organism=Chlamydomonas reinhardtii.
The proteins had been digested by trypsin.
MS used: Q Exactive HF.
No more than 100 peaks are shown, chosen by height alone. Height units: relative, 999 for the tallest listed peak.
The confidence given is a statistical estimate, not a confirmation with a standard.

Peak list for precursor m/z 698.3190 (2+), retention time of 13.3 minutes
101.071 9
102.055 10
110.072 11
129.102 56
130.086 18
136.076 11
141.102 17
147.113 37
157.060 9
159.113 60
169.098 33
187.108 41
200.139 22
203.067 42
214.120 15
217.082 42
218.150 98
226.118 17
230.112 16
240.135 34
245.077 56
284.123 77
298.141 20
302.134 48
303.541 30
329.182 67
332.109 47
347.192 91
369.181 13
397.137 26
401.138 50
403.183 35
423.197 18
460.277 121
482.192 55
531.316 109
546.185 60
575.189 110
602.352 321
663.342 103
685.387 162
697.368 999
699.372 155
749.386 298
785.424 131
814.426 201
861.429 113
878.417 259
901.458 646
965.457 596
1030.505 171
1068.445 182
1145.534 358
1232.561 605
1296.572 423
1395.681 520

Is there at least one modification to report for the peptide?
Yes. Present: oxidation on M7.

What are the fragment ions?
147.113 y1+ +K, 218.150 y2+ +A, 347.192 y3+ +E, 460.277 y4+ +L, 531.316 y5+ +A, 602.352 y6+ +A, 749.386 y7+ +M[+15.9949], 965.457 y9+ +SE, 1296.572 y12+ +SDE, 187.108 b2+ +VS, 302.134 b3+ +D, 129.102 y1-H2O+, 130.086 y1-NH3+, 200.139 y2-H2O+, 329.182 y3-H2O+, 685.387 y7-CH4SO+, 814.426 y8-CH4SO+, 901.458 y9-CH4SO+, 1030.505 y10-CH4SO+, 1145.534 y11-CH4SO+, 1232.561 y12-CH4SO+, 169.098 b2-H2O+, 284.123 b3-H2O+, 159.113 a2+, 203.067 internal SD, 217.082 internal ES, 245.077 internal DE, 332.109 internal SDE, 102.055 E immonium

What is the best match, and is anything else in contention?
VSDESEM[+15.9949]AALEAK 0.99

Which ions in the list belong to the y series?
y1, y2, y3, y4, y5, y6, y7, y9 and y12.